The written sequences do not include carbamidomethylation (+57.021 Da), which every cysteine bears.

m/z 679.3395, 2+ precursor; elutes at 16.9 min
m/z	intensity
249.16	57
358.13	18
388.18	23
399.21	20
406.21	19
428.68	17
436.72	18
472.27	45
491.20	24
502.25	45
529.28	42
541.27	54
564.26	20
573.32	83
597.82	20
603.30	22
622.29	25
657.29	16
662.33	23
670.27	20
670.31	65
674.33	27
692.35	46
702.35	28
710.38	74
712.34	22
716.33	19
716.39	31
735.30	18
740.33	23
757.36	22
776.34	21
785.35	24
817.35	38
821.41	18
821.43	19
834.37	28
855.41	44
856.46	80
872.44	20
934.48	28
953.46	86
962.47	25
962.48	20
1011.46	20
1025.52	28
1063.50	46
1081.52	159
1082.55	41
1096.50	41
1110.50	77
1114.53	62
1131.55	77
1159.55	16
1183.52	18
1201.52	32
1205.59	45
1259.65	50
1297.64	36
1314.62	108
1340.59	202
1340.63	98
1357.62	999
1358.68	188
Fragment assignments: 573.32: y5+, 710.38: y6+, 953.46: y8+, 1081.52: y9+, 541.27: y9++, 597.82: y10++, 785.35: b6+, 1011.46: b8+, 1110.50: b9+, 821.41: y7-NH3+, 1063.50: y9-H2O+, 388.18: b3-NH3+, 249.16: a2+, 757.36: a6+
Top candidate: YIQDQHPEVKT
Estimated confidence: 0.99
Competing matches: none
Modified residues: none | Molecular formula: C60H92N16O20 | Theoretical neutral mass: 1356.6674 Da | Precursor error: -2.2 ppm | Matched intensity: 20% | Bonds covered: 7 of 10 | Source protein: ABC transporter arginine-binding protein 1 (artJ, P30860) | Taxon: Escherichia coli | Measured neutral mass: 1356.664 Da | Stretches of unproven order: D4-Q5, P7-E8, K10-T11

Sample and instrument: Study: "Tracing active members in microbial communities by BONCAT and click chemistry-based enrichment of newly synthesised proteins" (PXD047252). The study covers Saccharomyces cerevisiae and Escherichia coli str. K-12 substr. W3110. The study develops a workflow to enrich newly synthesised proteins labelled by BONCAT (azidohomoalanine) using click chemistry and streptavidin affinity capture for metaproteomics. It was tested on a mixture of AHA-labelled E. coli shifted from glucose to lactose and unlabelled yeast. It was then applied to a laboratory biogas reactor community shifted from glucose to ethanol. Ball-mill lysis, acetone or methanol/chloroform protein extraction, click-chemistry biotin tagging, enrichment on amino acid-blocked streptavidin beads with DTT elution, FASP tryptic digestion; nanoLC timsTOF Pro in PASEF mode. Sample details: extract: newly synthesised protein eluate (amino acid-blocked streptavidin beads). The proteins underwent trypsin digestion. What were the spectra measured on? Bruker Daltonics timsTOF series.